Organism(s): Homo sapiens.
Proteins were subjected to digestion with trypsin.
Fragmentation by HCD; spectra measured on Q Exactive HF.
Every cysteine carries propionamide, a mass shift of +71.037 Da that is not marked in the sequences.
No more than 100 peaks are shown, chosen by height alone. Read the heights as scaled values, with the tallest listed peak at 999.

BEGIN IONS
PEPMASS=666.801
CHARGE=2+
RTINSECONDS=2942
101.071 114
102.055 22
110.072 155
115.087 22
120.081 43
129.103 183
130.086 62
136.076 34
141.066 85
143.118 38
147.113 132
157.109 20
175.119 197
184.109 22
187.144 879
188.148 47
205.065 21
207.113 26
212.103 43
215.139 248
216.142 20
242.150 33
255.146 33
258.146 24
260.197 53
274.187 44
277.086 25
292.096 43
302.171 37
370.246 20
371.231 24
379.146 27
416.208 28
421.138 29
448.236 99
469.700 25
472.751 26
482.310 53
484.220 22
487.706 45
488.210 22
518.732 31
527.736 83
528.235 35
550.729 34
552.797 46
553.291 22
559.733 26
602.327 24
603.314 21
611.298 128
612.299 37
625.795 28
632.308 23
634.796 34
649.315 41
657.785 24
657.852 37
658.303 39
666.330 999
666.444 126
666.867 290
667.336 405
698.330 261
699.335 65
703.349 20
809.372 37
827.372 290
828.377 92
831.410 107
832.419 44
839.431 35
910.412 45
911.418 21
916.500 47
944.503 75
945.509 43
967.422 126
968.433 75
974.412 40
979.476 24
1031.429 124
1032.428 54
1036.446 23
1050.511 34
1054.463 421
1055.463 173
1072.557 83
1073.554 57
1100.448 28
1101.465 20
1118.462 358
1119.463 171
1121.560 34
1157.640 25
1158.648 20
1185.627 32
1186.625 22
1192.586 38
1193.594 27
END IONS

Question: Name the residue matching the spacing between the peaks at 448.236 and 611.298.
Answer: The gap amounts to 163.062; the matching residue is tyrosine (Y) at residue mass 163.063.

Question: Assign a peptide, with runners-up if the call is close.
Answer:
* TLSGM(+15.99)ESYCVR | 99%

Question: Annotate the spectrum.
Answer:
y1: 175.12
y2: 274.19
y3: 448.24
y4: 611.30
y5: 698.33
y6: 827.37
y7: 974.41
y7^2: 487.71
y8: 1031.43
y9: 1118.46
y9^2: 559.73
b2: 215.14
b3: 302.17
y1-H2O: 157.11
y7-CH4SO: 910.41
y9-CH4SO: 1054.46
y9-H2O: 1100.45
y9-CH4SO^2: 527.74
y9-H2O^2: 550.73
b7-CH4SO: 658.30
a2: 187.14
GM(+15.99) internal: 205.07
LSG internal: 258.15
M(+15.99)E internal: 277.09
SGM(+15.99) internal: 292.10
SGM(+15.99)E internal: 421.14
Imm-E: 102.06
Imm-Y: 136.08
a2 isotope: 188.15
b2 isotope: 216.14
y7^2 isotope: 488.21
y9-CH4SO^2 isotope: 528.24
y4 isotope: 612.30
y5 isotope: 699.34
y6 isotope: 828.38
y7-CH4SO isotope: 911.42
y8 isotope: 1032.43
y9-CH4SO isotope: 1055.46
y9 isotope: 1119.46

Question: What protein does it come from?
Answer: T-complex protein 1 subunit delta (CCT4, P50991), residues 442 to 452.

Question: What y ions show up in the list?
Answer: y1, y2, y3, y4, y5, y6, y7, y8 and y9.